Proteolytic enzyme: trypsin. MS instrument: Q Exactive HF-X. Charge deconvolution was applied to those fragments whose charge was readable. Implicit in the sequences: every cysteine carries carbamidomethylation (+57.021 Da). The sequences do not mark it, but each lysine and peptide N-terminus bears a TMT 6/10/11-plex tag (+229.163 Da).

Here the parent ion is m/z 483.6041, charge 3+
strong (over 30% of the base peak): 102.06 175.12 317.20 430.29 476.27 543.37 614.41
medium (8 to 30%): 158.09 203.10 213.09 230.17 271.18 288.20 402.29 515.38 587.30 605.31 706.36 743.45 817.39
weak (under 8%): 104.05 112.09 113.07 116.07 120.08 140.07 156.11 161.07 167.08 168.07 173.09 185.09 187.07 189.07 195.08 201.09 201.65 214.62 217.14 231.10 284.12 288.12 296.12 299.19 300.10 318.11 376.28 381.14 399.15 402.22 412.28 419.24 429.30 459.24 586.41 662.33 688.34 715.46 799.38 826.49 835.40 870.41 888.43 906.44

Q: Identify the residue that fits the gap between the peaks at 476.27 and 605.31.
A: Difference 129.04, in line with glutamate (E) (residue mass 129.04).

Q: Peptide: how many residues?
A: 11 residues.

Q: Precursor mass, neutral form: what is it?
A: It is 1447.790 Da, since (m/z − 1.00728) × 3 gives that value.

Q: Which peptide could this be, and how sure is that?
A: SILAETEGMLR - 0.99

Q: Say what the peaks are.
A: 430.29 is b2; 543.37 is b3; 476.27 is y4; 614.41 is b4; 317.20 is b1; 175.12 is y1; 102.06 is imm. E; 402.29 is a2; 605.31 is y5; 706.36 is y6; 288.20 is y2; 743.45 is b5; 271.18 is y2-NH3; 230.17 is whole tag; 515.38 is a3; 817.39 is y7-H2O; 203.10 is int. ET-CO; 213.09 is int. ET-H2O; 587.30 is y5-H2O; 158.09 is y1-NH3; 412.28 is b2-H2O; 419.24 is y3; 288.12 is int. TEG; 231.10 is int. ET; 835.40 is y7; 201.09 is int. AE; 715.46 is a5; 459.24 is y4-NH3; 187.07 is int. EG; 189.07 is int. GM; 104.05 is imm. M; 826.49 is b6-H2O; 888.43 is y8-H2O; 586.41 is a4; 906.44 is y8; 318.11 is int. EGM; 173.09 is int. AE-CO; 688.34 is y6-H2O; 161.07 is int. GM-CO; 112.09 is imm. R-NH3; 402.22 is y3-NH3; 300.10 is int. EGM-H2O

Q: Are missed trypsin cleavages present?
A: Count: 0.

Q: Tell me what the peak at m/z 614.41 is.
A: The identity of the m/z 614.41 peak is b4: the first 4 residues (SILA), charge 1+.

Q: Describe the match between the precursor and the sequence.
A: Theory gives m/z 483.6042; the error is then -0.2 ppm.